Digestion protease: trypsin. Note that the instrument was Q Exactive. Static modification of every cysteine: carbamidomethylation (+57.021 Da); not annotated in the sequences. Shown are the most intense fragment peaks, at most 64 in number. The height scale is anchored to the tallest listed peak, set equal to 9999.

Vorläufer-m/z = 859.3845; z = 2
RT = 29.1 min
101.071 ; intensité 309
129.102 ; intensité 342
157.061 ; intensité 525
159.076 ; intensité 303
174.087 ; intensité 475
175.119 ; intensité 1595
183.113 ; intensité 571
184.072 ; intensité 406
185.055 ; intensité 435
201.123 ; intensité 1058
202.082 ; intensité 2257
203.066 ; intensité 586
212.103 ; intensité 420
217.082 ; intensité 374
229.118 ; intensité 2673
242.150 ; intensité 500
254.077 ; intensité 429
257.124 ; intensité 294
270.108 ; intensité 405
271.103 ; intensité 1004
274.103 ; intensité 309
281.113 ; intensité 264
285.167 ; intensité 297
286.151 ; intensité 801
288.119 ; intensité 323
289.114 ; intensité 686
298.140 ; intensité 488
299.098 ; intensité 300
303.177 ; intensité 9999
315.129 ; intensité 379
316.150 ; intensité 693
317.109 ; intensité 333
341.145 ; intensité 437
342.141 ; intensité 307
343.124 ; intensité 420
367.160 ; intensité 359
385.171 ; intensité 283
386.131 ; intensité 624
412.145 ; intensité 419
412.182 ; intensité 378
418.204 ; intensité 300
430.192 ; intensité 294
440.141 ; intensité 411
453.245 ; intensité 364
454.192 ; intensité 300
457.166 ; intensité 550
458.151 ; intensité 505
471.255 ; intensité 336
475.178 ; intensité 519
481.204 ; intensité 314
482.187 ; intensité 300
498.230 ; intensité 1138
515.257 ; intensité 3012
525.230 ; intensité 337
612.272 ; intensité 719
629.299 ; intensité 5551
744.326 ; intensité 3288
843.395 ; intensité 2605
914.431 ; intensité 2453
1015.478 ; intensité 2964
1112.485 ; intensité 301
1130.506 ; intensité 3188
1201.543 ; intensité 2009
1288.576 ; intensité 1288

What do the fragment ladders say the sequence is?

The precursor appears at m/z 859.3845 with charge 2+; its neutral mass is 1716.754 Da.

y series (read from the C-terminus; start 19.018, water plus a proton):
y1 175.119: +156.101 = R
y2 303.177: +128.058 = Q
y3 418.204: +115.027 = D
y4 515.257: +97.053 = P
y5 629.299: +114.042 = N
y6 744.326: +115.027 = D
y7 843.395: +99.069 = V
y8 914.431: +71.036 = A
y9 1015.478: +101.047 = T
y10 1130.506: +115.028 = D
y11 1201.543: +71.037 = A
y12 1288.576: +87.033 = S
Going from the last y ion to the whole peptide (MH+): 429.19 = a gap that this step does not resolve

b ladder, starting at 1.007 for a proton, read from the N-terminus:
b2 229.118: +228.111 = a gap that may be D + L/I, or E + V, or M + P (this step gives no order)
b3 316.150: +87.032 = S
b4 430.192: +114.042 = N

From these steps alone: (228.111 Da)SNSADTAVDNPDQR.

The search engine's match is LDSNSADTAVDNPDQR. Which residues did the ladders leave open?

The gap of 228.111 is LD, calculated 228.111.
The whole peptide comes to 1716.755 Da, against 1716.754 measured.

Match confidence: 99%
Assignments: {"175.119": "y1", "303.177": "y2", "418.204": "y3", "515.257": "y4", "629.299": "y5", "744.326": "y6", "843.395": "y7", "914.431": "y8", "1015.478": "y9", "1130.506": "y10", "1201.543": "y11", "1288.576": "y12", "229.118": "b2", "316.150": "b3", "430.192": "b4", "285.167": "y2-H2O", "286.151": "y2-NH3", "498.230": "y4-NH3", "612.272": "y5-NH3", "298.140": "b3-H2O", "412.182": "b4-H2O", "201.123": "a2", "159.076": "int(SA)", "174.087": "int(SN-CO)", "184.072": "int(SN-H2O)", "185.055": "int(DS-H2O)", "202.082": "int(SN)", "203.066": "int(DS)", "212.103": "int(NP)", "217.082": "int(DT)", "270.108": "int(ADT-H2O)", "271.103": "int(SNS-H2O)", "274.103": "int(SAD)", "288.119": "int(ADT)", "289.114": "int(SNS)", "299.098": "int(DSN-H2O)", "317.109": "int(DSN)", "341.145": "int(PDQ)", "101.071": "Q immonium"}